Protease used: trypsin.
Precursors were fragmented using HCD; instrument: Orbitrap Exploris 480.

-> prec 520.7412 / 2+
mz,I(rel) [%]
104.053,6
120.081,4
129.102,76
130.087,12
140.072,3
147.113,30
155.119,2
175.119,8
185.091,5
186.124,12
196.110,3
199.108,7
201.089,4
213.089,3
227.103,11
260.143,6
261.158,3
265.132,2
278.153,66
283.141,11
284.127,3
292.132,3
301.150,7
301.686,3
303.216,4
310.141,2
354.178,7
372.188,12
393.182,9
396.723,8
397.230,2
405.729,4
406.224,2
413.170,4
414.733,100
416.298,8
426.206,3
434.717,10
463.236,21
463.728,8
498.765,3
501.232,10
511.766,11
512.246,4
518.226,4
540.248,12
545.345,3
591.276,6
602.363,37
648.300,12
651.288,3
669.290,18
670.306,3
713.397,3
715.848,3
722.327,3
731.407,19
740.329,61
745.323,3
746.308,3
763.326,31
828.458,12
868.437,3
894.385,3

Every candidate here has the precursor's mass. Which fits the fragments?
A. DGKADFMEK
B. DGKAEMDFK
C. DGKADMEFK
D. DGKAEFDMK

Which one? D, DGKAEFDMK. b and y ions matched: 7 for A, 9 for B, 7 for C and 13 for D.

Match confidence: confident
Assignments: 104.053 imm. M, 120.081 imm. F, 129.102 y1-H2O, 130.087 y1-NH3, 147.113 y1, 186.124 int. GK, 201.089 int. AE, 260.143 y2-H2O, 278.153 y2, 283.141 b3-H2O, 284.127 b3-NH3, 301.150 b3, 354.178 b4-H2O, 372.188 b4, 393.182 y3, 426.206 y7-NH3++, 434.717 y7++, 501.232 b5, 540.248 y4, 648.300 b6, 651.288 y5-H2O, 669.290 y5, 722.327 y6-H2O, 740.329 y6, 745.323 b7-H2O, 746.308 b7-NH3, 763.326 b7, 868.437 y7